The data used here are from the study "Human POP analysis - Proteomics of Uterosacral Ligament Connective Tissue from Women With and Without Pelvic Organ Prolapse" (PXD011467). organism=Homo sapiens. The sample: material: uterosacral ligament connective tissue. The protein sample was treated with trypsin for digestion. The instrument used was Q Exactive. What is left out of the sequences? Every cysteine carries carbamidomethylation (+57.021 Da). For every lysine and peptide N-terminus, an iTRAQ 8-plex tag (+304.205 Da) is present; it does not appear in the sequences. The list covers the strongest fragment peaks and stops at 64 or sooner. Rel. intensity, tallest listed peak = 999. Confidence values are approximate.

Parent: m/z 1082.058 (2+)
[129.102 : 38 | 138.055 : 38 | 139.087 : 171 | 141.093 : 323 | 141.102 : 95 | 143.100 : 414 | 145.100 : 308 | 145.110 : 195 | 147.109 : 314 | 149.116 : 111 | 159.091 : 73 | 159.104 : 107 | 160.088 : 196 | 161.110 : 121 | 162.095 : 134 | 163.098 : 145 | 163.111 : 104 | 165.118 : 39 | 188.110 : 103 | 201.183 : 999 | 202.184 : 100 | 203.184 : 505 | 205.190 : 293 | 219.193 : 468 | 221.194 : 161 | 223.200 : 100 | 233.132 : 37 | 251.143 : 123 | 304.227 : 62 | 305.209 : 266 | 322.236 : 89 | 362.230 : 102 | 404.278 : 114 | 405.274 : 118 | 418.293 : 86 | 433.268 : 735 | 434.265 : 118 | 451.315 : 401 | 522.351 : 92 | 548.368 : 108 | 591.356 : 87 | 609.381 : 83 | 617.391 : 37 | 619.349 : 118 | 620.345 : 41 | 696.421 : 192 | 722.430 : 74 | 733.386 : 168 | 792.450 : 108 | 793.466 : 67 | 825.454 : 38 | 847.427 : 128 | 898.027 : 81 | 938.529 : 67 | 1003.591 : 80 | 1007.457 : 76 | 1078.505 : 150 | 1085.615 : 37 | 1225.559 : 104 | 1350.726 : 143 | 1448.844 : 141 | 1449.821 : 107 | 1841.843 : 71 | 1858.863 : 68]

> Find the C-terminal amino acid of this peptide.
Lysine, K.

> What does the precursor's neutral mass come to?
(m/z − 1.00728) × 2 = 2162.101 Da.

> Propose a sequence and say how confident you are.
QWNNCAFLESSAK
Conf.: very high, 99%
Next best: n/a

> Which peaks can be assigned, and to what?
433.268 is b1, 451.315 is y1, 305.209 is whole tag, 696.421 is y4, 733.386 is b3, 1078.505 is b6, 847.427 is b4, 619.349 is b2, 405.274 is a1, 1225.559 is b7, 522.351 is y2, 591.356 is a2, 609.381 is y3, 1007.457 is b5, 159.091 is imm W, 938.529 is y6, 825.454 is y5, 1085.615 is y7

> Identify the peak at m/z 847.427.
It is b4 at m/z 847.427: the first 4 residues (QWNN), charge 1+.